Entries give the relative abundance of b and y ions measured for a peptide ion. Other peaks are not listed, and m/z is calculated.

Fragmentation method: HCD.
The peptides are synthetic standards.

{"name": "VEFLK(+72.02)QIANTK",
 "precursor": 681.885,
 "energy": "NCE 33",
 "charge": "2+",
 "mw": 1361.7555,
 "peak_list": [[147.113, 22, "y1"], [229.118, 100, "b2"], [248.160, 15, "y2"], [362.203, 29, "y3"], [376.187, 42, "b3"], [433.241, 47, "y4"], [437.753, 12, "y7^2+"], [489.271, 4, "b4"], [494.295, 5, "y8^2+"], [546.325, 34, "y5"], [567.830, 5, "y9^2+"], [674.383, 44, "y6"], [689.387, 3, "b5"], [874.499, 82, "y7"], [987.583, 36, "y8"], [1134.652, 41, "y9"], [1263.694, 8, "y10"]]}

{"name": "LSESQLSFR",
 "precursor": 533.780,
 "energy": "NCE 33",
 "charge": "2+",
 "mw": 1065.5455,
 "peak_list": [[175.119, 11, "y1"], [201.123, 20, "b2"], [322.187, 9, "y2"], [325.685, 1, "y5^2+"], [330.166, 2, "b3"], [369.201, 1, "y6^2+"], [409.219, 37, "y3"], [417.198, 2, "b4"], [433.722, 1, "y7^2+"], [477.238, 1, "y8^2+"], [522.303, 36, "y4"], [545.257, 2, "b5"], [650.362, 23, "y5"], [658.341, 1, "b6"], [737.394, 79, "y6"], [866.437, 76, "y7"], [953.469, 100, "y8"]]}

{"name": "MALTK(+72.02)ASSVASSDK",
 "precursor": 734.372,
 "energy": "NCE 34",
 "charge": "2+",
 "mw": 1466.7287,
 "peak_list": [[147.113, 84, "y1"], [203.085, 55, "b2"], [316.169, 8, "b3"], [417.217, 13, "b4"], [436.204, 25, "y4"], [507.241, 26, "y5"], [633.333, 13, "y12^2+"], [688.370, 13, "b6"], [780.373, 48, "y8"], [851.411, 100, "y9"], [1051.527, 31, "y10"], [1152.574, 50, "y11"]]}

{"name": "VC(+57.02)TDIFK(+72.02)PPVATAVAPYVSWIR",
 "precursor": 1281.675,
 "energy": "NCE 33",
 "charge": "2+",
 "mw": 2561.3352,
 "peak_list": [[175.119, 5, "y1"], [288.203, 2, "y2"], [561.314, 3, "y4"], [813.954, 17, "y15^2+"], [920.499, 16, "y7"], [991.536, 15, "y8"], [1090.604, 6, "y9"], [1161.641, 6, "y10"], [1262.689, 8, "y11"], [1333.726, 11, "y12"], [1432.795, 2, "y13"], [1529.848, 11, "y14"], [1626.900, 100, "y15"], [1827.016, 7, "y16"], [1974.085, 3, "y17"]]}

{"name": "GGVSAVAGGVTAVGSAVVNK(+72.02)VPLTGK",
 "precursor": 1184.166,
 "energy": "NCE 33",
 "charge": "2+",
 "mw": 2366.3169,
 "peak_list": [[147.113, 3, "y1"], [204.134, 3, "y2"], [214.119, 3, "b3"], [305.182, 21, "y3"], [372.188, 13, "b5"], [418.266, 4, "y4"], [471.256, 6, "b6"], [515.319, 100, "y5"], [542.293, 7, "b7"], [599.315, 4, "b8"], [614.387, 12, "y6"], [656.336, 7, "b9"], [755.405, 4, "b10"], [928.546, 10, "y8"], [1027.615, 10, "y9"], [1126.683, 5, "y10"], [1197.720, 3, "y11"], [1341.774, 18, "y13"], [1440.842, 9, "y14"], [1511.879, 5, "y15"], [1612.927, 11, "y16"], [1826.038, 4, "y19"], [1897.075, 5, "y20"]]}

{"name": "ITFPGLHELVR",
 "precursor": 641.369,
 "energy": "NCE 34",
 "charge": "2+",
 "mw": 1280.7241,
 "peak_list": [[175.119, 11, "y1"], [215.139, 13, "b2"], [274.187, 2, "y2"], [327.190, 7, "y5^2+"], [383.732, 4, "y6^2+"], [387.271, 6, "y3"], [412.243, 8, "y7^2+"], [459.260, 1, "b4"], [460.769, 90, "y8^2+"], [516.282, 1, "b5"], [516.314, 10, "y4"], [534.303, 21, "y9^2+"], [584.827, 2, "y10^2+"], [653.373, 22, "y5"], [766.457, 6, "y6"], [823.478, 25, "y7"], [895.467, 1, "b8"], [920.531, 100, "y8"], [1067.600, 19, "y9"], [1168.647, 7, "y10"]]}

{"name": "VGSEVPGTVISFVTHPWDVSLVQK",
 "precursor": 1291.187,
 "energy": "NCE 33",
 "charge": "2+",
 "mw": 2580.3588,
 "peak_list": [[147.113, 11, "y1"], [157.097, 14, "b2"], [244.129, 23, "b3"], [275.171, 17, "y2"], [373.172, 96, "b4"], [374.240, 21, "y3"], [472.240, 10, "b5"], [487.324, 10, "y4"], [569.293, 6, "b6"], [574.356, 21, "y5"], [673.424, 21, "y6"], [788.451, 7, "y7"], [826.430, 9, "b9"], [974.531, 8, "y8"], [1055.570, 19, "y19^2+"], [1071.583, 100, "y9"], [1208.642, 17, "y10"], [1309.690, 24, "y11"], [1408.758, 19, "y12"], [1642.859, 23, "y14"], [1755.943, 14, "y15"], [1855.011, 7, "y16"]]}

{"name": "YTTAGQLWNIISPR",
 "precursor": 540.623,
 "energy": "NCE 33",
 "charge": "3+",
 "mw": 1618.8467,
 "peak_list": [[175.119, 25, "y1"], [265.118, 10, "b2"], [272.172, 17, "y2"], [359.204, 50, "y3"], [472.288, 100, "y4"], [585.372, 40, "y5"], [622.283, 9, "b6"], [699.415, 70, "y6"], [735.367, 6, "b7"], [885.494, 23, "y7"], [998.578, 7, "y8"], [1035.489, 5, "b9"]]}

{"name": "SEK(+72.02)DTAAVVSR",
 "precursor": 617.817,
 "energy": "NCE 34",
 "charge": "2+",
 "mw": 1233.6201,
 "peak_list": [[175.119, 32, "y1"], [217.082, 15, "b2"], [262.151, 18, "y2"], [361.219, 21, "y3"], [417.198, 26, "b3"], [460.288, 18, "y4"], [509.780, 6, "y9^2+"], [531.325, 39, "y5"], [532.225, 6, "b4"], [602.362, 36, "y6"], [633.273, 2, "b5"], [703.410, 61, "y7"], [775.347, 2, "b7"], [818.437, 100, "y8"], [874.415, 3, "b8"], [1018.553, 51, "y9"]]}

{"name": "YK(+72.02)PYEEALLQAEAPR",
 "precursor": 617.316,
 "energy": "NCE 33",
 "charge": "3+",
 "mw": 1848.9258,
 "peak_list": [[172.108, 2, "y3^2+"], [175.119, 19, "y1"], [272.172, 21, "y2"], [336.177, 2, "y6^2+"], [343.209, 37, "y3"], [364.187, 22, "b2"], [377.176, 6, "b5^2+"], [392.719, 3, "y7^2+"], [441.698, 8, "b6^2+"], [461.239, 4, "b3"], [472.251, 36, "y4"], [477.216, 5, "b7^2+"], [533.758, 1, "b8^2+"], [543.289, 89, "y5"], [624.303, 9, "b4"], [654.330, 26, "b10^2+"], [671.347, 100, "y6"], [753.345, 12, "b5"], [784.431, 53, "y7"], [882.388, 23, "b6"], [897.515, 12, "y8"], [953.425, 40, "b7"], [968.552, 5, "y9"], [1066.509, 14, "b8"], [1097.595, 2, "y10"], [1179.593, 2, "b9"], [1226.638, 2, "y11"]]}

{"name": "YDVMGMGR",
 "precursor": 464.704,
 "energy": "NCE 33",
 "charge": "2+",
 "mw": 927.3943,
 "peak_list": [[175.119, 100, "y1"], [232.140, 9, "y2"], [279.098, 55, "b2"], [363.181, 3, "y3"], [378.166, 6, "b3"], [420.202, 75, "y4"], [551.243, 86, "y5"], [650.311, 67, "y6"], [765.338, 45, "y7"]]}

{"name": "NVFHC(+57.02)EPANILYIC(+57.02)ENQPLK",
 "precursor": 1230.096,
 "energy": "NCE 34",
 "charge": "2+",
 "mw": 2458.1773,
 "peak_list": [[147.113, 42, "y1"], [214.119, 26, "b2"], [357.250, 100, "y3"], [498.246, 50, "b4"], [599.351, 26, "y5"], [658.277, 41, "b5"], [787.319, 30, "b6"], [888.424, 41, "y7"], [1001.508, 31, "y8"], [1182.536, 36, "b10"], [1672.873, 32, "y14"]]}